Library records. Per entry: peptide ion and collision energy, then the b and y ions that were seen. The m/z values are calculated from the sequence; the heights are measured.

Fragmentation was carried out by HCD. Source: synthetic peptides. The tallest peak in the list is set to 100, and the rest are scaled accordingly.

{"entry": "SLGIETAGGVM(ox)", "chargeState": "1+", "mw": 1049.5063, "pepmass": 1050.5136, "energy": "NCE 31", "mz_array": [166.053,201.123,258.145,265.122,322.143,371.229,379.165,450.202,500.271,551.249,601.319,672.356,680.292,786.399], "intensity_array": [100,15,50,47,27,18,83,60,23,58,13,15,18,20], "assignment": ["y1","b2","b3","y2","y3","b4","y4","y5","b5","y6","b6","b7","y7","b9"]}

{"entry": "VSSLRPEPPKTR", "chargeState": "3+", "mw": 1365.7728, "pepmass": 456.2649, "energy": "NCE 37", "mz_array": [175.119,187.108,251.161,276.167,299.687,404.262,412.735,482.267,490.785,501.314,543.325,547.327,590.844,598.367,634.359,769.420,824.462,963.526], "intensity_array": [18,4,2,3,7,2,3,4,2,15,1,5,34,34,100,5,23,2], "assignment": ["y1","b2","y4++","y2","y5++","y3","y7++","b9++","y8++","y4","b5","y9++","y10++","y5","y11++","b7","y7","b9"]}

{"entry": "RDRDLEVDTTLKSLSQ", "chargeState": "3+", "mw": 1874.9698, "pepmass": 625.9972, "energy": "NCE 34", "mz_array": [147.076,234.108,272.135,328.677,347.193,393.199,428.236,434.225,442.733,500.246,543.263,550.770,562.320,601.294,657.836,667.364,675.404,721.884,765.400,821.942,865.458,877.499,999.485,1314.665], "intensity_array": [58,81,61,2,5,20,3,4,7,100,8,15,12,65,84,6,3,70,30,16,9,4,7,3], "assignment": ["y1","y2","b2","b5++","y3","b6++","b3","y4","b7++","b8++","b4","b9++","y5","b10++","b11++","y12++","y6","b12++","b13++","b14++","b15++","y8","b8","b11"]}

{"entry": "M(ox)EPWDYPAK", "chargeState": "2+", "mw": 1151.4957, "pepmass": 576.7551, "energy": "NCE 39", "mz_array": [147.113,218.150,277.085,315.203,374.138,438.716,478.266,593.293,779.372,876.425], "intensity_array": [30,20,13,100,2,8,47,18,20,26], "assignment": ["y1","y2","b2","y3","b3","y7++","y4","y5","y6","y7"]}

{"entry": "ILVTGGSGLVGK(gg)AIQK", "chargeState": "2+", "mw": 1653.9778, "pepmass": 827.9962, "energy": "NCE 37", "mz_array": [147.113,227.175,275.171,326.244,388.255,459.293,701.430,758.452,857.520,970.604,1027.626,1171.679,1228.701,1329.749,1428.817], "intensity_array": [10,100,11,6,12,18,10,54,23,5,12,10,17,18,4], "assignment": ["y1","b2","y2","b3","y3","y4","y5","y6","y7","y8","y9","y11","y12","y13","y14"]}

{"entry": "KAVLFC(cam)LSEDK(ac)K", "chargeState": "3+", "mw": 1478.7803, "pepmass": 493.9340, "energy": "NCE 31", "mz_array": [147.113,200.139,280.184,299.208,317.218,324.664,360.199,381.206,412.292,432.245,559.360,561.288,648.320,719.391,761.404,832.475,921.435], "intensity_array": [5,1,5,11,45,3,1,1,40,26,50,28,100,37,37,6,6], "assignment": ["y1","b2","b5++","b3","y2","y5++","b6++","y6++","b4","y3","b5","y4","y5","b6","y6","b7","y7"]}

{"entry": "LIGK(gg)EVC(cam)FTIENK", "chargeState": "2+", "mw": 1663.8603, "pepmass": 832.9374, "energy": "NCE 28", "mz_array": [147.113,227.175,261.156,284.197,390.198,503.282,526.335,604.330,655.377,691.343,719.853,751.398,754.446,776.395,911.429,914.476,1010.498,1061.545,1139.540,1162.593,1275.677,1381.678,1404.719,1438.699,1518.762], "intensity_array": [5,16,26,2,24,13,18,17,13,23,100,14,15,30,46,6,39,6,61,8,9,5,7,41,2], "assignment": ["y1","b2","y2","b3","y3","y4","b4","y5","b5","y10++","y11++","y6","b6","y12++","y7","b7","y8","b8","y9","b9","b10","y10","b11","y11","b12"]}

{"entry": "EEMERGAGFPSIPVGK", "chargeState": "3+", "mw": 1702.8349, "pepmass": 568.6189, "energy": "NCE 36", "mz_array": [147.113,204.134,259.092,303.203,349.216,400.255,513.340,600.372,675.277,697.424,723.382,860.357,1007.425], "intensity_array": [5,38,4,8,24,100,9,17,2,28,2,18,8], "assignment": ["y1","y2","b2","y3","y7++","y4","y5","y6","b5","y7","y14++","b8","b9"]}

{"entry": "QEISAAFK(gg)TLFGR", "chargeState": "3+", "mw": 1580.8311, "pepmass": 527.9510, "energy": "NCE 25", "mz_array": [175.119,232.140,246.650,258.108,297.174,371.193,379.209,418.243,491.777,492.293,495.256,527.296,529.262,562.814,593.341,600.299,606.330,662.872,704.367,727.394,747.367,835.478,982.547,1053.584], "intensity_array": [7,20,2,12,3,5,66,31,38,56,3,37,3,17,100,9,44,26,5,3,9,13,5,2], "assignment": ["y1","y2","y4++","b2","y5++","b3","y3","y6++","y7++","y4","b8++","y8++","b5","y9++","y5","b6","y10++","y11++","b12++","y12++","b7","y6","y7","y8"]}

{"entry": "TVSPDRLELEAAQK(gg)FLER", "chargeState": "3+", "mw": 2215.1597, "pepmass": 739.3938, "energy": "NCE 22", "mz_array": [175.119,201.123,288.155,304.162,403.730,417.246,467.759,503.277,506.277,538.796,564.314,570.798,603.317,606.317,641.836,659.859,705.865,724.381,806.452,826.934,858.973,898.463,900.468,916.487,934.510,957.010,965.013,1005.548,1008.529,1011.547,1021.531,1076.585,1140.589,1205.627,1211.627,1282.664,1410.722], "intensity_array": [12,32,11,15,4,9,8,16,2,17,24,8,3,16,7,5,6,3,22,14,3,8,6,3,20,10,24,15,100,7,9,8,11,3,9,6,4], "assignment": ["y1","b2","b3","y2","y5++","y3","y6++","y7++","b9++","y8++","y4","b10++","y9++","b11++","b12++","y10++","b13++","y11++","y5","b14++","y13++","b8","b15++","y14++","y6","b16++","y15++","y7","y16++","b9","b17++","y8","b10","y9","b11","b12","b13"]}